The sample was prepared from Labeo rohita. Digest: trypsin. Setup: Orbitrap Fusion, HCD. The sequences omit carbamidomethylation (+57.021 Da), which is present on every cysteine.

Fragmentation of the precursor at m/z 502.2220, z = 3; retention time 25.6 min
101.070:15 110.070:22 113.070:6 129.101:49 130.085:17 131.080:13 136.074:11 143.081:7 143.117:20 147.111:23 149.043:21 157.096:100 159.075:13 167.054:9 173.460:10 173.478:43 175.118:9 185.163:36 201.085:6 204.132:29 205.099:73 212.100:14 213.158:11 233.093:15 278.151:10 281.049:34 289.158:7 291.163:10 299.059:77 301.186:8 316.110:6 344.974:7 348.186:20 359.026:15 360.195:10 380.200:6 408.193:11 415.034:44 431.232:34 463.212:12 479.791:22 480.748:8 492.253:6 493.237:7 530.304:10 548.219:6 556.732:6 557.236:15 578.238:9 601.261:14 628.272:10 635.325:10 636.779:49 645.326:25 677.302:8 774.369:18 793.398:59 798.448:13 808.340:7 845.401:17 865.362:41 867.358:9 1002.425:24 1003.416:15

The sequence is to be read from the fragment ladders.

For precursor m/z 502.2220 and charge 3+: neutral mass 1503.644 Da.

Reading the y ions from the C-terminus, with water plus a proton (19.018) as the start:
y1 147.111: +128.093 = K
y2 204.132: +57.021 = G
y3 291.163: +87.031 = S
y4 348.186: +57.023 = G
y5 463.212: +115.026 = D
y6 578.238: +115.026 = D
y7 677.302: +99.064 = V
y8 808.340: +131.038 = M
y9 865.362: +57.022 = G
y10 1002.425: +137.063 = H
Remainder from the last y ion to MH+: 502.23 = an unread stretch

The steps fix {502.23}HGMVDDGSGK, where a mass stands for residues that they leave open.

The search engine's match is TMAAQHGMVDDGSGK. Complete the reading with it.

The gap of 502.23 is TMAAQ, calculated 502.221.
Its calculated mass is 1503.645 Da, and the precursor gives 1503.644.

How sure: confident
Peak labels:
147.111 → y1 +K
204.132 → y2 +G
291.163 → y3 +S
348.186 → y4 +G
463.212 → y5 +D
578.238 → y6 +D
677.302 → y7 +V
808.340 → y8 +M
865.362 → y9 +G
1002.425 → y10 +H
601.261 → y12^2 +AQ
636.779 → y13^2 +A
233.093 → b2 +TM
129.101 → y1-H2O
130.085 → y1-NH3
556.732 → y11-H2O^2
557.236 → y11-NH3^2
628.272 → y13-NH3^2
205.099 → a2
408.193 → internal AAQH
101.070 → Imm-Q
110.070 → Imm-H
Probably mixed in: ASAEDVAAGGR (2+, m/z 502.24): b2 159.075, y1 175.118, y3 289.158, y4 360.195, y5 431.232, y7 645.326, y8 774.369, y9 845.401